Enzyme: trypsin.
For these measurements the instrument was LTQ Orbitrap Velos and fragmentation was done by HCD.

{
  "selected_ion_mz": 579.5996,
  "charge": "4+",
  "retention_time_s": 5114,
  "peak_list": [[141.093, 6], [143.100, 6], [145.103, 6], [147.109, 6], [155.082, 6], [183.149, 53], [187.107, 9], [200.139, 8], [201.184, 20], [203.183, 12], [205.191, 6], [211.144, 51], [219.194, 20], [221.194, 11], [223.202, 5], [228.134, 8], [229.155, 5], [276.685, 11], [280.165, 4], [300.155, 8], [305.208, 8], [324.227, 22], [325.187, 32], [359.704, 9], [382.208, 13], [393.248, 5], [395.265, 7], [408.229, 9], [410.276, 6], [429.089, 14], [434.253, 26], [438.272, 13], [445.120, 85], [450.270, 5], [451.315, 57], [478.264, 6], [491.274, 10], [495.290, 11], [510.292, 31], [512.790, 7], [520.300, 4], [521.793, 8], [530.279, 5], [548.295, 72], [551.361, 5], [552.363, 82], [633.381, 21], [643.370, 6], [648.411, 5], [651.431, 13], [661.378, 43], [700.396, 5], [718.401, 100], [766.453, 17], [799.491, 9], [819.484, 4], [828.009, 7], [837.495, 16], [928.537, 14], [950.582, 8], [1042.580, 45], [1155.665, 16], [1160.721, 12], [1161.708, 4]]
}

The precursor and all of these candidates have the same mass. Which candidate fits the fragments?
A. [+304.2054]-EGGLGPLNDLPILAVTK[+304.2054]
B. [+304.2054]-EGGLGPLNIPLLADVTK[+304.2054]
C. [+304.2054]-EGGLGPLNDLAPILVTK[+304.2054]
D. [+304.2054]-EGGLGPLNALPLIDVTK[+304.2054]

B, peptide [+304.2054]-EGGLGPLNIPLLADVTK[+304.2054]. Looking at matched b and y ions, we get 13 for A, 18 for B, 13 for C and 14 for D.

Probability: 99%
What each peak is:
155.082: int GP
183.149: int PL-CO
200.139: int LN-CO
211.144: int PL
228.134: int LN
276.685: y2++
300.155: int LAD
305.208: cleaved tag
324.227: int IPL
325.187: int PLN
382.208: int GPLN
395.265: int PLLA
434.253: b1
438.272: int PLNI
451.315: y1
491.274: b2
510.292: int PLLAD
520.300: a3
530.279: b3-H2O
548.295: b3
552.363: y2
633.381: a4
643.370: b4-H2O
648.411: int PLNIPL
651.431: y3
661.378: b4
700.396: b5-H2O
718.401: b5
766.453: y4
799.491: y12++
819.484: y5-H2O
828.009: y13++
837.495: y5
928.537: b7
950.582: y6
1042.580: b8
1155.665: b9
1160.721: y8
1161.708: y8 M+1